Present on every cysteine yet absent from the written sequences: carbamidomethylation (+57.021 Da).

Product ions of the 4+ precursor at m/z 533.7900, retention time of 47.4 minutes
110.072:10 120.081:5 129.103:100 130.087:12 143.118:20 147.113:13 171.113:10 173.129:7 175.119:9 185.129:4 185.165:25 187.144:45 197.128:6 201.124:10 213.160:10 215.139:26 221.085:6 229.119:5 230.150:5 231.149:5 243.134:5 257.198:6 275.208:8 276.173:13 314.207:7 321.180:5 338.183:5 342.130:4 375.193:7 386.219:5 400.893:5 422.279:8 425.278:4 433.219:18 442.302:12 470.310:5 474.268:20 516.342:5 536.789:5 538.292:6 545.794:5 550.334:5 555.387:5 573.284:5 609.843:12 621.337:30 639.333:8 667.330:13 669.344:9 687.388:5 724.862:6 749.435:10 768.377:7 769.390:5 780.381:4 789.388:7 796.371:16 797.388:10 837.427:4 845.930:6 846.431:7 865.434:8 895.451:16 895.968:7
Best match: KTLVIEDDVRFEHQFKK
Probability correct: 90%
Alternatives: none
Modifications: none; Theoretical neutral mass: 2131.1426 Da; Matched intensity: 39%; Cleavages seen: 10 of 16; Source protein: Procollagen galactosyltransferase 2 (COLGALT2, Q8IYK4); Position in protein: 431-447; Observed mass: 2131.131 Da; Order taken from the database: K1-T2, L3-V4, V9-E12
Labelled peaks:
- y1+, 147.11
- y2+, 275.21
- y3+, 422.28
- y4+, 550.33
- y5+, 687.39
- y9++, 609.84
- y11++, 724.86
- y12++, 789.39
- y13++, 845.93
- b2+, 230.15
- b4+, 442.30
- b5+, 555.39
- y1-H2O+, 129.10
- y1-NH3+, 130.09
- y2-H2O+, 257.20
- y12-H2O++, 780.38
- y13-NH3++, 837.43
- b4-NH3+, 425.28
- internal TLV, 314.21
- internal RFE, 433.22
- immonium H, 110.07
- immonium F, 120.08
- y13++ iso1, 846.43

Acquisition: The biological source of the sample is Homo sapiens. How were the ions fragmented? By HCD.